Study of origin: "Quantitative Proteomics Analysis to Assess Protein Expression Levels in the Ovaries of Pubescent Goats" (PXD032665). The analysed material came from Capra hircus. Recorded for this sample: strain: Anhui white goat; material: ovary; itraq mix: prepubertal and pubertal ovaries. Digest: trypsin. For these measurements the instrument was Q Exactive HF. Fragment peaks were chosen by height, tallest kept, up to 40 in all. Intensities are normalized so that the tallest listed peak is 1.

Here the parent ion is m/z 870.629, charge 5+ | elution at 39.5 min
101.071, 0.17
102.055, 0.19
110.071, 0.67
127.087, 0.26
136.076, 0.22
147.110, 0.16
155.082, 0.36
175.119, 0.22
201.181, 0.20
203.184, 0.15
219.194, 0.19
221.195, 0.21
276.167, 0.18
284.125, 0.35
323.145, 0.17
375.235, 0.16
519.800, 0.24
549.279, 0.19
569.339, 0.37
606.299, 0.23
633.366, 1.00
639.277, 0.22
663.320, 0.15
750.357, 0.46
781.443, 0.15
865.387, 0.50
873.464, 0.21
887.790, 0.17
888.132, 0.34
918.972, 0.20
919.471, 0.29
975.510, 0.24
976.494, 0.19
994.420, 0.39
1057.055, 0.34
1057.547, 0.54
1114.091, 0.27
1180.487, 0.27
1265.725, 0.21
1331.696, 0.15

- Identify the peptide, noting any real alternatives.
  (itraq8)-ADDK(itraq8)VQPGEQC(cam)LYILHANPEQGPGEEDSNC(pam)VTR
P(correct): 90%
Alternative assignments: none found

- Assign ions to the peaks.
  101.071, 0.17 [imm. Q]
102.055, 0.19 [imm. E]
110.071, 0.67 [imm. H]
127.087, 0.26 [PG-28 internal]
136.076, 0.22 [imm. Y]
147.110, 0.16 [none]
155.082, 0.36 [PG internal]
175.119, 0.22 [y1]
201.181, 0.20 [none]
203.184, 0.15 [none]
219.194, 0.19 [none]
221.195, 0.21 [none]
276.167, 0.18 [y2]
284.125, 0.35 [PGE internal]
323.145, 0.17 [HAN internal]
375.235, 0.16 [y3]
519.800, 0.24 [b4^2]
549.279, 0.19 [y4]
569.339, 0.37 [b5^2]
606.299, 0.23 [b3]
633.366, 1.00 [b6^2]
639.277, 0.22 [y11^2]
663.320, 0.15 [y5]
750.357, 0.46 [y6]
781.443, 0.15 [none]
865.387, 0.50 [y7]
873.464, 0.21 [none]
887.790, 0.17 [b18^3]
888.132, 0.34 [b18^3 iso1]
918.972, 0.20 [b11^2]
919.471, 0.29 [b11^2 iso1]
975.510, 0.24 [b12^2]
976.494, 0.19 [none]
994.420, 0.39 [y8]
1057.055, 0.34 [b13^2]
1057.547, 0.54 [none]
1114.091, 0.27 [none]
1180.487, 0.27 [y10]
1265.725, 0.21 [b6]
1331.696, 0.15 [none]

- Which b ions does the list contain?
  b3, b4, b5, b6, b11, b12, b13 and b18.

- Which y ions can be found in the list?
  y1, y2, y3, y4, y5, y6, y7, y8, y10 and y11.